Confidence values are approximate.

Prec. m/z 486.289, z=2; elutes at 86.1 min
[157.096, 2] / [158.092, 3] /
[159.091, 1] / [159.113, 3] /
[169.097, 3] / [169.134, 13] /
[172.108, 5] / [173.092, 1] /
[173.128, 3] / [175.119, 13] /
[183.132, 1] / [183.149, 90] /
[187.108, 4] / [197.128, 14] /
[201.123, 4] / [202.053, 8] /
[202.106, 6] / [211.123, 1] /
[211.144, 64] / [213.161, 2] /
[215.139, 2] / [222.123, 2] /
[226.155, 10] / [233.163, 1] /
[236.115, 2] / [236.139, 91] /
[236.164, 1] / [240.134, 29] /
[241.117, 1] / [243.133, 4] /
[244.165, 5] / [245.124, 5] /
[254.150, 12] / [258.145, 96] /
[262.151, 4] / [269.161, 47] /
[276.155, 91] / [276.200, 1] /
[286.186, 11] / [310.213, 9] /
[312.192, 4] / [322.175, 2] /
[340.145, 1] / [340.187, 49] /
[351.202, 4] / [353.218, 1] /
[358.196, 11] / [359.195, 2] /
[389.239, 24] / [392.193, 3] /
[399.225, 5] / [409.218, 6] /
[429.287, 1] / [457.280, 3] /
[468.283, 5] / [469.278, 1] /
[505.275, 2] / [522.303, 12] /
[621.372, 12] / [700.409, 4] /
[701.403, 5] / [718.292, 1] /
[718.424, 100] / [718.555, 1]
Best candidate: [+27.9949]-KPHLHRR, probability 55%; or K[+27.9949]PHLHRR, probability 20%
Fragment ions for the first candidate: y(1) +R (175.119), y(3) +HR (468.283), y(5) +HL (718.424), b(1) +[+27.9949]-K (157.096), b(2) +P (254.150), b(6)^2 (399.225), y(1)-NH3 (158.092), y(5)-NH3 (701.403), y(5)-NH3^2 (351.202), b(2)-H2O (236.139), a(2) (226.155)

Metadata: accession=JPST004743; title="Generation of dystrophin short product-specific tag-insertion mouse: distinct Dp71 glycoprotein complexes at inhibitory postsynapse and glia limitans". The analysed material came from Mus musculus. The sample was digested using trypsin. Fragment spectra were generated by HCD and measured on Q Exactive.